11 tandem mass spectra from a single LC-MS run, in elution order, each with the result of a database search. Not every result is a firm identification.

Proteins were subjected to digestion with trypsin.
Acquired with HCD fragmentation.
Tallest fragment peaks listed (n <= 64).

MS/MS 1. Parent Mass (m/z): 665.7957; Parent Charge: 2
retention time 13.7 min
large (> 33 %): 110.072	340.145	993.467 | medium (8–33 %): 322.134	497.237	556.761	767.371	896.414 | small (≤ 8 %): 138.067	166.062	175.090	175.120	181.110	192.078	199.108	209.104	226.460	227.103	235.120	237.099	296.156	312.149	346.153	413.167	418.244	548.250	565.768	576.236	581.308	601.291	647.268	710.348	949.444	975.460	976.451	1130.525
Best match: unassigned

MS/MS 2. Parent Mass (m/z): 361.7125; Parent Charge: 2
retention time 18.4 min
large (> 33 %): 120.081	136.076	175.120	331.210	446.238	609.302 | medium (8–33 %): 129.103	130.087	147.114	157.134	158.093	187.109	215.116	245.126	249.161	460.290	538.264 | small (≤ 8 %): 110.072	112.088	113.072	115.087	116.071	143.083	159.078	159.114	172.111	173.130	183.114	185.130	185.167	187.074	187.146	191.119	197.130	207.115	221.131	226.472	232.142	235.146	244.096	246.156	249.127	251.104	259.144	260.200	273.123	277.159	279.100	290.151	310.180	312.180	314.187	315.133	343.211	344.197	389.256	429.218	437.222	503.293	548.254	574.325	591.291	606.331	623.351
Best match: VYAKGGK
Match confidence: 0.65
Other candidates: another sequence or form [0.35]
Peak labels:
ion	m/z
Y immonium	136.076
y1	147.114
y1-18	129.103
y5	460.290
y1-17	130.087
b2-18	245.126
y2-17	187.109
y6	623.351
y6^2	312.180
a2	235.146
y4	389.256
y6-17	606.331

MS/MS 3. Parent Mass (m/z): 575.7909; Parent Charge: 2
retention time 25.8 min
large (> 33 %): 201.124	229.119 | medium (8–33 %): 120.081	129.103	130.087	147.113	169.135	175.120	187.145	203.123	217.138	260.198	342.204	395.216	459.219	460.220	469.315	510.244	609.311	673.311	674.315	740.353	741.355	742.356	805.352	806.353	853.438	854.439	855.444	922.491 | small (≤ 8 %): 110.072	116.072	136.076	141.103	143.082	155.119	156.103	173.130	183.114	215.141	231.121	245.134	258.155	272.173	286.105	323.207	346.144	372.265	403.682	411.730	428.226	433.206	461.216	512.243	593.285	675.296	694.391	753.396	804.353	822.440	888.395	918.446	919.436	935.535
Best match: VEGGYVLN(deam)GNK
Match confidence: 0.15
Other candidates: VEGGYVLNGN(deam)K [0.10]; another sequence or form [0.75]
The peaks do not settle the modification site.
Peak labels under the best match:
ion	m/z
a2	201.124
b2	229.119
y1-18	129.103
y1	147.113
y1-17	130.087
Y immonium	136.076
y4	433.206

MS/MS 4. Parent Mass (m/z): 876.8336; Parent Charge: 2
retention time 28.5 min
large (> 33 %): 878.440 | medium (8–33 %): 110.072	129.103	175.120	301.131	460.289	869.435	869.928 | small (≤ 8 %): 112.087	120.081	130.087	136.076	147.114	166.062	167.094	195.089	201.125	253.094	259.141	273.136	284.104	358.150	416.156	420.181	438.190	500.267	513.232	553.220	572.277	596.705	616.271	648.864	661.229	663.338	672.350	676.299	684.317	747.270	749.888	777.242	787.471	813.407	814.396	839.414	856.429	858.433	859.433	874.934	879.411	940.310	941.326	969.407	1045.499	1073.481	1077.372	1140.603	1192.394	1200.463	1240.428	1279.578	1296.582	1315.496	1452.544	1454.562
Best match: YHHDYMDDYHDEL
Match confidence: 0.75
Other candidates: another sequence or form [0.25]
Peak labels:
ion	m/z
H immonium	110.072
b2	301.131
Y immonium	136.076
a2	273.136
y4	513.232
y11	1452.544
b3	438.190
b8	1077.372
b9	1240.428
b3-18	420.181
y5	676.299
y10	1315.496
b4	553.220
y9	1200.463

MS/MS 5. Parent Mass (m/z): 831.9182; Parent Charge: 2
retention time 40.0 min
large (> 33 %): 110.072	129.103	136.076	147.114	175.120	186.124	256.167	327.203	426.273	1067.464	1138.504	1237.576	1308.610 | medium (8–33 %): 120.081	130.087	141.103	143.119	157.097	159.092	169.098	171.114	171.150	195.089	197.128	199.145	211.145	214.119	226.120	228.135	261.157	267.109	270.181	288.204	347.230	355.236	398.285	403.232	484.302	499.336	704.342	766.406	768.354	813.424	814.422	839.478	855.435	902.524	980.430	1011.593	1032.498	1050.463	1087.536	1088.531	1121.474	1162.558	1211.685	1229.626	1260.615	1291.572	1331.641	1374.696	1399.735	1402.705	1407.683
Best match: GVVVAVASPDDVEAANK with a sodium ion in place of a proton (+21.982 Da) (unlocalised)
Match confidence: 0.90
Other candidates: none in contention
Peak labels:
ion	m/z
a2	129.103
b3	256.167
y11	1138.504
y13	1308.610
y1	147.114
y12	1237.576
b5	426.273
y10	1067.464
y9	980.430
y1-17	130.087
y2	261.157
int VA	171.114
b2	157.097
b4	355.236
y14	1407.683
int VVA	270.181
int VA-28	143.119
int VV	199.145
int VV-28	171.150
y11-17	1121.474
b13	1260.615
y4	403.232
y14^2	704.342
b14	1331.641
y7	768.354

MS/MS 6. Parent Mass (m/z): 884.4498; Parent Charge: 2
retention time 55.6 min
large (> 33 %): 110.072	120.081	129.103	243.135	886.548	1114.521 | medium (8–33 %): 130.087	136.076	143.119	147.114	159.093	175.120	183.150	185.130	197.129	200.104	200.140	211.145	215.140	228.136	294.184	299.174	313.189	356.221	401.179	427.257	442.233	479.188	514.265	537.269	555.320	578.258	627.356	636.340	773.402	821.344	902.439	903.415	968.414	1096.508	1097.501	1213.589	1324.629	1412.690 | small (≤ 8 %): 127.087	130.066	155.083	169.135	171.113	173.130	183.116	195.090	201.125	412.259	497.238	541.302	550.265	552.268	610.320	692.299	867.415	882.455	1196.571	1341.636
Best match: LEIAQVPDEHVNEFK
Match confidence: 0.99
Other candidates: none in contention
Bond coverage: 11 of 14
Specificity: one end was not made by the enzyme
Peak labels:
ion	m/z
y9	1114.521
b2	243.135
y1-18	129.103
F immonium	120.081
H immonium	110.072
y1	147.114
a2	215.140
int IAQ	313.189
int AQ	200.104
b3	356.221
y10	1213.589
y1-17	130.087
int PDEHV	578.258
y7	902.439
b4	427.257
int IA	185.130
y4	537.269
y12	1412.690
b5	555.320
y11-17	1324.629
y6	773.402
y9-17	1097.501
y2	294.184
int AQV	299.174
int PDEH	479.188
y9-18	1096.508
int EIAQ	442.233
y5	636.340
int VP	197.129
int QV-28	200.140
int QV	228.136
int PDEHVN	692.299
y10-17	1196.571
int VP-28	169.135
y11	1341.636
int IAQV	412.259

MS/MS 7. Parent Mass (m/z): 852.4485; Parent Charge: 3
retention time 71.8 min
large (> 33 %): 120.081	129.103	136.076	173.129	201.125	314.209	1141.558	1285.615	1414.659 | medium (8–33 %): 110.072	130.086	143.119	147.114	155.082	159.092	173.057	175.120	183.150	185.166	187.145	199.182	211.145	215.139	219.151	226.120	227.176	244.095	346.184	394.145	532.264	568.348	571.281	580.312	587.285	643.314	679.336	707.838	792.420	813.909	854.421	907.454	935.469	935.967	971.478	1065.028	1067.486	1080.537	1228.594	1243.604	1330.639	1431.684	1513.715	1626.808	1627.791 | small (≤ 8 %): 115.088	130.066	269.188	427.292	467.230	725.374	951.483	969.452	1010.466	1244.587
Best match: SLLLSTAGSVLVEGSPHDLFWGGGR
Match confidence: 0.99
Other candidates: none in contention
Bond coverage: 16 of 24
Specificity: one end was not made by the enzyme
Peak labels:
ion	m/z
b2	201.125
b3	314.209
F immonium	120.081
a2	173.129
y10	1141.558
y13	1414.659
y12	1285.615
W immonium	159.092
y14	1513.715
y1	175.120
H immonium	110.072
y7	792.420
int LL-28	199.182
y5	532.264
y4	346.184
y15	1626.808
y8	907.454
y11	1228.594
int LL	227.176
y6	679.336
y15^2	813.909
y18^2 13C	935.967
y10^2	571.281
y21^2	1065.028
y12^2	643.314
y18^2	935.469
y13^2	707.838
b4	427.292

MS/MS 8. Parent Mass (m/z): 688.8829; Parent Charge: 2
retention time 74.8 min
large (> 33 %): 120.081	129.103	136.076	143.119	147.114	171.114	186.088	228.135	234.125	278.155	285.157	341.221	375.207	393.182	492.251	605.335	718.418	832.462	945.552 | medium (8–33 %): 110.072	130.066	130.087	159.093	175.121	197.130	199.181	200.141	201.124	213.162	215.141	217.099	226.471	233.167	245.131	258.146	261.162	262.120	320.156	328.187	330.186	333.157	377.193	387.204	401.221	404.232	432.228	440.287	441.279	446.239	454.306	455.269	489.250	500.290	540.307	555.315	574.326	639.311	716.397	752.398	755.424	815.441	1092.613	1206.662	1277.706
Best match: VANFLNILVDMK
Match confidence: 0.99
Other candidates: none in contention
Bond coverage: 11 of 11
Specificity: one end was not made by the enzyme
Peak labels:
ion	m/z
b2	171.114
a2	143.119
F immonium	120.081
y7	832.462
y2	278.155
y3	393.182
b3	285.157
y8	945.552
y5	605.335
int NF-28	234.125
y4	492.251
int LNI	341.221
int LN	228.135
y1	147.114
y1-18	129.103
int NFL	375.207
int AN	186.088
y6	718.418
int ANF	333.157
int NF	262.120
y10	1206.662
y9	1092.613
y1-17	130.087
a4	404.232
int LVD	328.187
int LN-28	200.141
y11	1277.706
int NILV	440.287
int NFLN	489.250
b4	432.228
int LNIL	454.306
int FL	261.162
int ANFL	446.239
int LV	213.162
int FL-28	233.167
y7-17	815.441

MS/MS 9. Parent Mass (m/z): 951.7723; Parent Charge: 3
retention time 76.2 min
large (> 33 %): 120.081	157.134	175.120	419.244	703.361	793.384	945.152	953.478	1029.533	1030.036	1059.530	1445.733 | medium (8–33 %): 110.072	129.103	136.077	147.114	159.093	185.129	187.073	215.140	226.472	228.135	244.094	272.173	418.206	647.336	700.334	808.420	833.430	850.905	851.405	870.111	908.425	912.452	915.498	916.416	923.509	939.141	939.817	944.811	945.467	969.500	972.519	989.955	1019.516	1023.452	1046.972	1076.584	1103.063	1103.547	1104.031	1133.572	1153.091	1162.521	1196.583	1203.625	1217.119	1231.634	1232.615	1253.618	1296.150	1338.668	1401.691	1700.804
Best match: ALGGEGYLNFMGNEFGHPEWIDFPR
Match confidence: 0.99
Other candidates: none in contention
Bond coverage: 12 of 24
Specificity: one end was not made by the enzyme
Peak labels:
ion	m/z
y8	1059.530
y1	175.120
a2	157.134
y3	419.244
F immonium	120.081
Y immonium	136.077
H immonium	110.072
int GGE	244.094
b2	185.129
y15^2	916.416
y10	1253.618
y2	272.173
y17^2	1046.972
y14^2 13C	851.405
y6	833.430
y16^2	989.955
W immonium	159.093
y9	1196.583
y14^2	850.905
int LGG	228.135
y14	1700.804

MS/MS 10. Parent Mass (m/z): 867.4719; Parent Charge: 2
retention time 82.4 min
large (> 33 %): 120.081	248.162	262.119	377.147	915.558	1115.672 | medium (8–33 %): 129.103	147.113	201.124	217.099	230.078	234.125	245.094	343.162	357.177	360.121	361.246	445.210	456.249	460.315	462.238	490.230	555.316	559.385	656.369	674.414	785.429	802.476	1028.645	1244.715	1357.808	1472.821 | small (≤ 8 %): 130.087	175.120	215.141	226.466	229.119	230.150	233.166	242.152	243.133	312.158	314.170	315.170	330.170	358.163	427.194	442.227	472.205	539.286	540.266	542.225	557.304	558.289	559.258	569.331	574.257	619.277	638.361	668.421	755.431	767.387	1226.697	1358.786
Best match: no confident match

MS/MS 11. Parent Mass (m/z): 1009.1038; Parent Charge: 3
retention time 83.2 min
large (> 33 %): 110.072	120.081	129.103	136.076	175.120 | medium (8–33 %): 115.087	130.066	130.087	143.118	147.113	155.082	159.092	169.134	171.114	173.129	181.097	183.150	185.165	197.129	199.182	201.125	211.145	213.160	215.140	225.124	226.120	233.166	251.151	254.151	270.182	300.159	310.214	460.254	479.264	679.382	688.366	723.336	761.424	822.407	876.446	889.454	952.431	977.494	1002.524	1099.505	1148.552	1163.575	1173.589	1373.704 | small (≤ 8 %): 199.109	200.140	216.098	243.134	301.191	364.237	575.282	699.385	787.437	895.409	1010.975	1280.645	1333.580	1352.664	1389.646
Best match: GHDGEN(deam)EDDLFEFKTDEEQVIDGLDR at M+2
Match confidence: 0.75
Other candidates: GHDGENEDDLFEFKTDEEQVIDGLDR at M+3 [0.10]; another sequence or form [0.15]
Either deamidation, or the instrument picked a heavier isotope.
Peak labels under the best match:
ion	m/z
F immonium	120.081
y1	175.120
H immonium	110.072
y6	688.366
y4	460.254
y10	1173.589
y5	575.282
y12	1389.646
y7	787.437